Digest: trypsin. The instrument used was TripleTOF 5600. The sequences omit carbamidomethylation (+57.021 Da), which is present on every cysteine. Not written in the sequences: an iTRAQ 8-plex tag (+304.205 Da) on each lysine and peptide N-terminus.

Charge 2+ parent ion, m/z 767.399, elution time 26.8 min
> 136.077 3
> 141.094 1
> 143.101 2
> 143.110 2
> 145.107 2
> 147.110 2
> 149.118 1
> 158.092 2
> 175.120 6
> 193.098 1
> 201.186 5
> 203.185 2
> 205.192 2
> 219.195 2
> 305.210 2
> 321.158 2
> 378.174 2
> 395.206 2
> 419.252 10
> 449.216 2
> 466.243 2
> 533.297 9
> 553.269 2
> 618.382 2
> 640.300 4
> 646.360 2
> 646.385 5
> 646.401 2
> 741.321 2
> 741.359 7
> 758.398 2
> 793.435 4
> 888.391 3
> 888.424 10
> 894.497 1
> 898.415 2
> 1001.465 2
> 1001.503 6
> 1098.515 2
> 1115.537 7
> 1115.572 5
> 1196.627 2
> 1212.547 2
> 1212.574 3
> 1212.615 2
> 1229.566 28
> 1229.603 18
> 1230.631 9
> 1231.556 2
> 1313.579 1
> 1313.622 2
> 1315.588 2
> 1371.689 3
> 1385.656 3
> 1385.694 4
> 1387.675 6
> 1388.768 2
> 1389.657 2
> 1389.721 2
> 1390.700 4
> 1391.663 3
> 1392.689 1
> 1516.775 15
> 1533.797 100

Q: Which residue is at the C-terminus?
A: Arginine (R).

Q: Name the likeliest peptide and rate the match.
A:
1) NNLFTSSAGYR (99%)

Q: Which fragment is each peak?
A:
175.120: y1
395.206: y3
466.243: y4
553.269: y5
640.300: y6
741.359: y7
888.424: y8
1001.503: y9
1115.537: y10
419.252: b1
533.297: b2
646.385: b3
793.435: b4
894.497: b5
1196.627: b9
158.092: y1-NH3
321.158: y2-NH3
378.174: y3-NH3
449.216: y4-NH3
1098.515: y10-NH3
618.382: a3
758.398: precursor-H2O²⁺
1533.797: precursor
136.077: immonium Y
305.210: intact tag

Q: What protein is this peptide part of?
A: Collagen type VI alpha 3 chain (COL6A3, A0ABI7X184), residues 328 to 338.